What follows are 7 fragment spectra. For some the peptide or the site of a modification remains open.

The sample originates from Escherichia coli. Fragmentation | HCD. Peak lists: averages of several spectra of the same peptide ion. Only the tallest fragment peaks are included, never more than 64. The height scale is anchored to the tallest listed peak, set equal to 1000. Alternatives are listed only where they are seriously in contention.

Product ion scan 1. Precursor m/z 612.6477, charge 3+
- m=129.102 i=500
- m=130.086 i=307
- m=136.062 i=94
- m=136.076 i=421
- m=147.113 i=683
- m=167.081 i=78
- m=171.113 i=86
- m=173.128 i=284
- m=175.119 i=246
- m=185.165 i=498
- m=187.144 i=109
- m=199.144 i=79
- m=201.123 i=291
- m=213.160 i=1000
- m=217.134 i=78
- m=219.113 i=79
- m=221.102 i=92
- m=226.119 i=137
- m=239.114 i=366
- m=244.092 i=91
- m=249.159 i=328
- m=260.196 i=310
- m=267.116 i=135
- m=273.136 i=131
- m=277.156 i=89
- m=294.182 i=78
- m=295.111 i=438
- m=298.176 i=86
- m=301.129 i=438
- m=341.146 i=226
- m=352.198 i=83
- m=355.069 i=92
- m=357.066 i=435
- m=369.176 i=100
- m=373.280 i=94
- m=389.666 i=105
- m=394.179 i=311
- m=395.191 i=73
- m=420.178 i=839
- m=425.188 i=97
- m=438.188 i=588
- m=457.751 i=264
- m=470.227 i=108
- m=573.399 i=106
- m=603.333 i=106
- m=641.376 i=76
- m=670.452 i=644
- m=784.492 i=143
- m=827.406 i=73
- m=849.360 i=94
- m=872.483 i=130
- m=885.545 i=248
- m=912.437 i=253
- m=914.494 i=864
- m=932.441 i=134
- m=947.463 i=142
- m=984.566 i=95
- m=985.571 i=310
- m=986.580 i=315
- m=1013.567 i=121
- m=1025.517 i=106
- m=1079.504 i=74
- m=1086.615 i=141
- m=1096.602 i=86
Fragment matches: 147.113 -> y1 | 260.196 -> y2 | 373.280 -> y3 | 187.144 -> y3²⁺ | 573.399 -> y5 | 670.452 -> y6 | 301.129 -> b2 | 438.188 -> b3 | 389.666 -> b6²⁺ | 849.360 -> b7 | 425.188 -> b7²⁺ | 129.102 -> y1-H2O | 130.086 -> y1-NH3 | 420.178 -> b3-H2O | 273.136 -> a2 | 298.176 -> internal-PSL | 341.146 -> internal-PQD | 136.076 -> immonium Y
Call: HYHPQDATTN[+0.9840]PSLLLK
Confidence in the match: very likely, 95%
Also possible: HYHPQ[+0.9840]DATTNPSLLLK [long shot, 5%]
Same sequence; the site is what is uncertain.
Elemental formula: C82H126N22O26
Explained intensity: 38%
Bonds covered: 9 of 15

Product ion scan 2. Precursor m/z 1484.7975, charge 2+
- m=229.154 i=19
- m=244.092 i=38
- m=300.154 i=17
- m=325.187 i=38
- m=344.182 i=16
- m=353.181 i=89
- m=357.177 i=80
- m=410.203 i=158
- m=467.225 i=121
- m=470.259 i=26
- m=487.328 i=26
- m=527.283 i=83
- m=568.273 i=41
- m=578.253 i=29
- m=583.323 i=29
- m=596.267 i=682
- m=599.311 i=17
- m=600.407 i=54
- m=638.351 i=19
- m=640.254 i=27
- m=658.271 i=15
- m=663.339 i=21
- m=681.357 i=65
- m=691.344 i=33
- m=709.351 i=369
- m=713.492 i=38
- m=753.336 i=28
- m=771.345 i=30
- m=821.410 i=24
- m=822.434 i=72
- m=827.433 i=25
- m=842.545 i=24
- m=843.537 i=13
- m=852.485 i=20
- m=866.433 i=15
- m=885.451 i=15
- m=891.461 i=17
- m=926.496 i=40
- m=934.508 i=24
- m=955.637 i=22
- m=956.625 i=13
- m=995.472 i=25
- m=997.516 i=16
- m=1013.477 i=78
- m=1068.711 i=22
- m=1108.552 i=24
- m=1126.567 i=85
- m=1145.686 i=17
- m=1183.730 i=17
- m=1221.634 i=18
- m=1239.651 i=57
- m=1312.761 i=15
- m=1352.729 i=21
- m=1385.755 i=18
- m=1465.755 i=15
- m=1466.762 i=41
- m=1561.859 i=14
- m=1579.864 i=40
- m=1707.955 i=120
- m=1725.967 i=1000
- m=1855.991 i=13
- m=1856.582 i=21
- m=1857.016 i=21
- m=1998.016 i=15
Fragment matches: 487.328 -> y4 | 600.407 -> y5 | 713.492 -> y6 | 842.545 -> y7 | 955.637 -> y8 | 1068.711 -> y9 | 1183.730 -> y10 | 1312.761 -> y11 | 1725.967 -> y15 | 1579.864 -> y14-NH3 | 1707.955 -> y15-H2O | 357.177 -> internal-VQE | 843.537 -> y7 13C | 956.625 -> y8 13C
Call: IDGVLHEYSTKEGVQEDILEILLNLK
Confidence in the match: very likely, 90%
Elemental formula: C133H218N32O44
Explained intensity: 35%
Bonds covered: 9 of 25

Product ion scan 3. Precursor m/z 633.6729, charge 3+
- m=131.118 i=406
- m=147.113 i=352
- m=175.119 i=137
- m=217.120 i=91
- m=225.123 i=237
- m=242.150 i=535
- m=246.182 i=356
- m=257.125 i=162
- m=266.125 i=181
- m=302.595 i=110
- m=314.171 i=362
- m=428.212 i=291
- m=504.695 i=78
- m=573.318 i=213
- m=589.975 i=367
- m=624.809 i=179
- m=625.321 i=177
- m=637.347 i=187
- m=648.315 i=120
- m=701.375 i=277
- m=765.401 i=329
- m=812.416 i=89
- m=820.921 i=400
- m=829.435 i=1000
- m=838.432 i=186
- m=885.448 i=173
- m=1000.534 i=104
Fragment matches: 147.113 -> y1 | 246.182 -> y2 | 573.318 -> y10²⁺ | 637.347 -> y11²⁺ | 701.375 -> y12²⁺ | 765.401 -> y13²⁺ | 829.435 -> y14²⁺ | 242.150 -> b2 | 1000.534 -> y9-NH3 | 820.921 -> y14-NH3²⁺ | 225.123 -> b2-NH3 | 257.125 -> internal-QQ
Call: IQQQQQQQRETSAVVK
Confidence in the match: near certain, 99%
Elemental formula: C78H135N27O28
Explained intensity: 58%
Bonds covered: 7 of 15

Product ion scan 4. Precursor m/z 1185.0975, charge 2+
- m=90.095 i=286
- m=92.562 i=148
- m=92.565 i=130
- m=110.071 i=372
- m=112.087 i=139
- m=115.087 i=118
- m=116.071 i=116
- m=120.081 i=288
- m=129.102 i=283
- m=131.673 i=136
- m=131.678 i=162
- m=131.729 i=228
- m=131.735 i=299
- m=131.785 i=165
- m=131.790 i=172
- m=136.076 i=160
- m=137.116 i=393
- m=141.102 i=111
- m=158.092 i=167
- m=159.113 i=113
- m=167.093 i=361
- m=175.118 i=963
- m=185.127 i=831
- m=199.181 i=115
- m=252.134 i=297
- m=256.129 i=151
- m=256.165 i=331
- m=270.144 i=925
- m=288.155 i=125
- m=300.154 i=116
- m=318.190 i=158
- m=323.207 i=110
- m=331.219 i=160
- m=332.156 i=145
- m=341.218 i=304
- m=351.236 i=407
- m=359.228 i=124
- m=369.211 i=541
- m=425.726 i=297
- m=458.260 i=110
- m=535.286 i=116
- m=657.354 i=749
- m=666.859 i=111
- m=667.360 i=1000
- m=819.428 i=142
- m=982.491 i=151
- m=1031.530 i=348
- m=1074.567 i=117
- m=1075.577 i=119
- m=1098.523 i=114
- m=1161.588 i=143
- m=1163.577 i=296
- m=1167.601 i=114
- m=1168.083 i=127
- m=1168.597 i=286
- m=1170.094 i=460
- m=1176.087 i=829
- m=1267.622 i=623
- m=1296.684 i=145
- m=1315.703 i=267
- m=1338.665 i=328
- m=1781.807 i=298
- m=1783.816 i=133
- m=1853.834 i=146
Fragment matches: 175.118 -> y1 | 535.286 -> y5 | 819.428 -> y9 | 982.491 -> y10 | 1267.622 -> y13 | 1338.665 -> y14 | 288.155 -> b3 | 1031.530 -> b11 | 158.092 -> y1-NH3 | 332.156 -> y3-NH3 | 1781.807 -> y19-NH3 | 270.144 -> b3-H2O | 369.211 -> b4-H2O | 1176.087 -> precursor-H2O²⁺ | 256.129 -> internal-APS | 341.218 -> internal-VLAG | 112.087 -> immonium R-NH3 | 136.076 -> immonium Y
Call: ISSVLAGGSCRAPSTYGGGLSVSSR
Confidence in the match: very likely, 90%
Elemental formula: C98H165N31O35S
Explained intensity: 36%
Bonds covered: 7 of 24

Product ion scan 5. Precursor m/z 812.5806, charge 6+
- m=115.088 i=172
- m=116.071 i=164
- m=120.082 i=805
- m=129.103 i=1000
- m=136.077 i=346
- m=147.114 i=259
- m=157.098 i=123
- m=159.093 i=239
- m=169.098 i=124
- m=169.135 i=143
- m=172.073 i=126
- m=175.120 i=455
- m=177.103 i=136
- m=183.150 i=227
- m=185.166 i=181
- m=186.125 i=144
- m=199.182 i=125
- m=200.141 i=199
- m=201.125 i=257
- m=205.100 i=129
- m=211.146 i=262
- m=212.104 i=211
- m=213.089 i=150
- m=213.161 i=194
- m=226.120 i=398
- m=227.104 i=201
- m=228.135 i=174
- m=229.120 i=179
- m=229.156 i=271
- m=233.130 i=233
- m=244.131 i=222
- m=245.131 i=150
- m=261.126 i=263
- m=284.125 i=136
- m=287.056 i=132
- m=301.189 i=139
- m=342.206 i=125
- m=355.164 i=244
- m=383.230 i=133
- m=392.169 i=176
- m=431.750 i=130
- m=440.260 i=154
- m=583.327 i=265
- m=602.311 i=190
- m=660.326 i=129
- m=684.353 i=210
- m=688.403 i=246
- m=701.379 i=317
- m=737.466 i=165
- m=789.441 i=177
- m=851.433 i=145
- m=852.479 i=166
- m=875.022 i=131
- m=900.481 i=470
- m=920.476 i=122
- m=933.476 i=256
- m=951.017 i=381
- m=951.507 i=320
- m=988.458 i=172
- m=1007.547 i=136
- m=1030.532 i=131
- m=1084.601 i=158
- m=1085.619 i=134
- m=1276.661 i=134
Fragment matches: 175.120 -> y1 | 688.403 -> y6 | 789.441 -> y7 | 920.476 -> y8 | 1276.661 -> y12 | 900.481 -> y17²⁺ | 951.017 -> y18²⁺ | 1007.547 -> y19²⁺ | 342.206 -> b6²⁺ | 186.125 -> y3-H2O²⁺ | 951.507 -> y18²⁺ 13C
Call: IHVHVPEGATPKDGPSAGIAMC[+57.0215]TALVSC[+57.0215]LTGNPVRADVAMTGEITLR
Confidence in the match: toss-up, 60%
Also possible: something unlisted [toss-up, 40%]

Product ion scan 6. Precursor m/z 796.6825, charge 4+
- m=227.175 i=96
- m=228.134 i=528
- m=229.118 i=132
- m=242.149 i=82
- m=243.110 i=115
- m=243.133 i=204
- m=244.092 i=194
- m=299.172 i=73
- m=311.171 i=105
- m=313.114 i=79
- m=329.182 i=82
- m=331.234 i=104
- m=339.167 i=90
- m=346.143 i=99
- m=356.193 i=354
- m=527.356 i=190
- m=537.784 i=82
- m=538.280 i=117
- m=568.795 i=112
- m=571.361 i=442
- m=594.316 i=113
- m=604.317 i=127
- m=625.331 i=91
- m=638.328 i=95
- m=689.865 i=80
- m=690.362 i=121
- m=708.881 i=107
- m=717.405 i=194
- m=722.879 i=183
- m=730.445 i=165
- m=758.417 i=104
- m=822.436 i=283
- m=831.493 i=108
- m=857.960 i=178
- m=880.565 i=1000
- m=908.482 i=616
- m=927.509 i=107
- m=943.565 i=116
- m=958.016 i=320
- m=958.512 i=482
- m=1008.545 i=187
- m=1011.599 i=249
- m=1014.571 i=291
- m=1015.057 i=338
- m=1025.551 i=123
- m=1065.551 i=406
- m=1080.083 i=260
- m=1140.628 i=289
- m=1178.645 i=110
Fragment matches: 331.234 -> y3 | 730.445 -> y7 | 1008.545 -> y9 | 1065.551 -> y10 | 1178.645 -> y11 | 708.881 -> y13²⁺ | 822.436 -> y15²⁺ | 857.960 -> y16²⁺ | 908.482 -> y17²⁺ | 958.016 -> y18²⁺ | 1014.571 -> y19²⁺ | 1080.083 -> y20²⁺ | 228.134 -> b2 | 356.193 -> b3 | 1025.551 -> b9 | 339.167 -> b3-NH3 | 227.175 -> internal-LL | 242.149 -> internal-QL | 243.110 -> internal-NQ | 243.133 -> internal-EI | 244.092 -> internal-NE | 299.172 -> internal-ALN | 311.171 -> internal-LNT-H2O | 329.182 -> internal-LNT | 958.512 -> y18²⁺ 13C | 1015.057 -> y19²⁺ 13C
Call: INQLLNESLMLVTALNTHIGYDKAAEIAK
Confidence in the match: near certain, 99%
Elemental formula: C141H235N37O44S
Explained intensity: 58%
Bonds covered: 14 of 28

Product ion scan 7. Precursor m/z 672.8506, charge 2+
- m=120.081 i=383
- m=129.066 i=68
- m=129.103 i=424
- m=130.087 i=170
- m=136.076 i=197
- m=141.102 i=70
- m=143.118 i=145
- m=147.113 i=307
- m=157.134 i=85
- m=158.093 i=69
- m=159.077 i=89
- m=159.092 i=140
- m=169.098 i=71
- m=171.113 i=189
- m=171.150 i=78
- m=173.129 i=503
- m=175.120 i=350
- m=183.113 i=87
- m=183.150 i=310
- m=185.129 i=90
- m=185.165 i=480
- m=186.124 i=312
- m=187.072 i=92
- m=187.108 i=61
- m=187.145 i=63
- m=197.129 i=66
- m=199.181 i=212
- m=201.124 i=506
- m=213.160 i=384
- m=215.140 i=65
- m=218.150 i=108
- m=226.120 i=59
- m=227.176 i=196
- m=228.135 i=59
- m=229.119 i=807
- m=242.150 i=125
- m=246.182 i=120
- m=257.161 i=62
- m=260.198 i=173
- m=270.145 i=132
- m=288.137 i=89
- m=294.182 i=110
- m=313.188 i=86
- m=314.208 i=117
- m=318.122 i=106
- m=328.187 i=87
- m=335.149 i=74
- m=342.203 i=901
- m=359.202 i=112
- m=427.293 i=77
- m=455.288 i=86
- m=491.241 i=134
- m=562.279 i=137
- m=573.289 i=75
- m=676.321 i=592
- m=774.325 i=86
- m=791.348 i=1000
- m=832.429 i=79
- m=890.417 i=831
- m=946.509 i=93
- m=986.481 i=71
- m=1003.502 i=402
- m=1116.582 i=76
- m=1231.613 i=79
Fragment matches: 175.120 -> y1 | 335.149 -> y2 | 491.241 -> y4 | 562.279 -> y5 | 676.321 -> y6 | 791.348 -> y7 | 890.417 -> y8 | 1003.502 -> y9 | 1116.582 -> y10 | 1231.613 -> y11 | 229.119 -> b2 | 342.203 -> b3 | 455.288 -> b4 | 158.093 -> y1-NH3 | 318.122 -> y2-NH3 | 774.325 -> y7-NH3 | 986.481 -> y9-NH3 | 201.124 -> a2 | 314.208 -> a3 | 427.293 -> a4 | 129.066 -> internal-AG | 185.165 -> internal-LV-CO | 199.181 -> internal-IL-CO | 213.160 -> internal-LV | 227.176 -> internal-IL | 228.135 -> internal-AGV | 328.187 -> internal-LVN[+0.9840]
Call: IDILVN[+0.9840]NAGVC[+57.0215]R
Confidence in the match: very likely, 95%
Elemental formula: C56H97N17O19S
Explained intensity: 60%
Bonds covered: 10 of 11